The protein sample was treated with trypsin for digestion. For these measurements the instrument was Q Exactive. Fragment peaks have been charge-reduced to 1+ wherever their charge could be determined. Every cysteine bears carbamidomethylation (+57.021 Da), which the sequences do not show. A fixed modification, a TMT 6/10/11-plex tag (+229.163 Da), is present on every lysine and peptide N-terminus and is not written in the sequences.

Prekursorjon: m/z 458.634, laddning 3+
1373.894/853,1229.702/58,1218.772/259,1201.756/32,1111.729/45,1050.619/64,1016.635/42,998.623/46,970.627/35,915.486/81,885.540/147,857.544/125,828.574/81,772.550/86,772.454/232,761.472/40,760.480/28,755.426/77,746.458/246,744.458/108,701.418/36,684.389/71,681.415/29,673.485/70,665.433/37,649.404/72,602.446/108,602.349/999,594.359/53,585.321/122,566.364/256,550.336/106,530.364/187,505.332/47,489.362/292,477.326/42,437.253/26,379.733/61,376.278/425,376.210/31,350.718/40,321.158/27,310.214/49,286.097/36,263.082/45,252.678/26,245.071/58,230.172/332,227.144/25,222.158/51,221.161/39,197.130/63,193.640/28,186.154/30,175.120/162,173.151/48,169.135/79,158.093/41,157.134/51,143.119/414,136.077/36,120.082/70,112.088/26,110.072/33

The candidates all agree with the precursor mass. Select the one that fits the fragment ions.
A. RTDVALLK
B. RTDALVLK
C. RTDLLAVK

A. Matched fragment ions of the b and y series: 11 for A, 7 for B and 5 for C.

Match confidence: 99%
Assignments:
376.278,y1 +K
489.362,y2 +L
602.446,y3 +L
673.485,y4 +A
772.550,y5 +V
193.640,b1++ +R
602.349,b3 +TD
701.418,b4 +V
772.454,b5 +A
885.540,b6 +L
998.623,b7 +L
585.321,b3-NH3
684.389,b4-NH3
755.426,b5-NH3
744.458,a5
857.544,a6
970.627,a7
1373.894,p
112.088,imm(R-NH3)
230.172,cleaved tag